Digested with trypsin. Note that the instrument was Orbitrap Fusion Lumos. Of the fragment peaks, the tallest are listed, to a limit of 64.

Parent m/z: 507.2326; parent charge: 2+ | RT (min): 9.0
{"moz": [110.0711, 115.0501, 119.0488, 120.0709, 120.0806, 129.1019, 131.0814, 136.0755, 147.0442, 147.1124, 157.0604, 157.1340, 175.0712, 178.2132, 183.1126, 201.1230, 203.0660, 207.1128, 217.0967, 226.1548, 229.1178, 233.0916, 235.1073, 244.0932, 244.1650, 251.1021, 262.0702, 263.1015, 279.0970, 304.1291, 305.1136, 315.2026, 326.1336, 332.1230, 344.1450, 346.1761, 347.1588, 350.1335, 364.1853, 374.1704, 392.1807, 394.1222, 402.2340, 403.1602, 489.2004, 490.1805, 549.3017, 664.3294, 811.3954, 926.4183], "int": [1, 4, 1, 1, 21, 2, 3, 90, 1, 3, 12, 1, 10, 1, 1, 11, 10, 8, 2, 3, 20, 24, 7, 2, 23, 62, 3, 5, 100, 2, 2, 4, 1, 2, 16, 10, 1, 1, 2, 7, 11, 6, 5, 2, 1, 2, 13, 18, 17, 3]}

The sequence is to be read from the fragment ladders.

The precursor sits at m/z 507.2326 with charge 2+, so the neutral mass is 1012.451 Da.

y series, read from the C-terminus, beginning at water plus a proton (19.018):
y1 147.1124: +128.0946 = K
y2 244.1650: +97.0526 = P
y3 315.2026: +71.0376 = A
y4 402.2340: +87.0314 = S
y5 549.3017: +147.0677 = F
y6 664.3294: +115.0277 = D
y7 811.3954: +147.0660 = F
y8 926.4183: +115.0229 = D
Delta (MH+ - last y): 87.04 = S

The b ions, taken from the N-terminus, build up from a proton (1.007):
b2 203.0660: +202.0587 = maybe A + M, or D + S; order not shown
b3 350.1335: +147.0675 = F

The matched peptide is SDFDFSAPK, calculated mass 1012.450 Da.

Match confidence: 99%
Assigned peaks: 120.0806 = F immonium, 129.1019 = y_1-H2O, 147.1124 = y_1, 175.0712 = a_2, 203.0660 = b_2, 226.1548 = y_2-H2O, 244.1650 = y_2, 315.2026 = y_3, 332.1230 = b_3-H2O, 350.1335 = b_3, 402.2340 = y_4, 549.3017 = y_5, 664.3294 = y_6, 811.3954 = y_7, 926.4183 = y_8